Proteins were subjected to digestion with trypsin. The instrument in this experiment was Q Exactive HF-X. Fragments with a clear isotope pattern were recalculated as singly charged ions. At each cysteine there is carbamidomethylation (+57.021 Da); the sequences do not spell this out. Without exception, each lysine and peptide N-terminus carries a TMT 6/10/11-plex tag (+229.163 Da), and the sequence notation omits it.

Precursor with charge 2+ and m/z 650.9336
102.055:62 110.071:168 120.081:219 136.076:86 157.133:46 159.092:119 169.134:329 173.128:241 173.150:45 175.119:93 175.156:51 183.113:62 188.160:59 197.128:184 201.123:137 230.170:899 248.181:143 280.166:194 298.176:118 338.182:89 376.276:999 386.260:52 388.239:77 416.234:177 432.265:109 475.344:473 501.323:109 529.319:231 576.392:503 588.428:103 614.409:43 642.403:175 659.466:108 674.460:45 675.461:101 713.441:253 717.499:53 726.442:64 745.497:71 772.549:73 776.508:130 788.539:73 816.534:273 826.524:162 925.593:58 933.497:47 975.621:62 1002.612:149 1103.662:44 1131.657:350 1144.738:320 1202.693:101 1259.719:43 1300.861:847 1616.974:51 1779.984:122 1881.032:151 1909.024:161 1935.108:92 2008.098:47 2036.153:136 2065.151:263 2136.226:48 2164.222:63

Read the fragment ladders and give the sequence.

For the precursor at m/z 650.9336 in charge state 2+, the neutral mass is 1299.853 Da.

y series read C-terminus first; origin at water plus a proton (19.018):
y1 376.276: +357.258 = K(+229.16)
y2 475.344: +99.068 = V
y3 588.428: +113.084 = L/I
y4 659.466: +71.038 = A
y5 772.549: +113.083 = L/I
From the last y ion to the whole peptide (MH+): 528.31 = tentatively L/I + W, after taking off the terminal +229.16, order unknown

b series, read from the N-terminus, starting from a proton (1.007):
b 416.234: +415.227 = tentatively W, or A + D, or E + G, after taking off the terminal +229.16, order unknown
b 529.319: +113.085 = L/I
b 642.403: +113.084 = L/I
b 713.441: +71.038 = A
b 826.524: +113.083 = L/I
b 925.593: +99.069 = V
Difference between MH+ less water and the last b ion: 357.26 = K(+229.16)

Combined: {415.227}LLALVK. These steps give only the mass of each gap. L stands for leucine or isoleucine, which have the same mass.

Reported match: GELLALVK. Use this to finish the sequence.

415.227 Da is (tmt)-GE, whose residues add up to 415.227.
Its calculated mass is 1299.853 Da, and the precursor gives 1299.853.

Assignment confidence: high
Fragment annotation: 102.055 immonium E, 230.170 intact tag, 376.276 y1, 388.239 a2, 416.234 b2, 475.344 y2, 501.323 a3, 529.319 b3, 588.428 y3, 614.409 a4, 642.403 b4, 659.466 y4, 713.441 b5, 772.549 y5, 826.524 b6, 925.593 b7, 1300.861 parent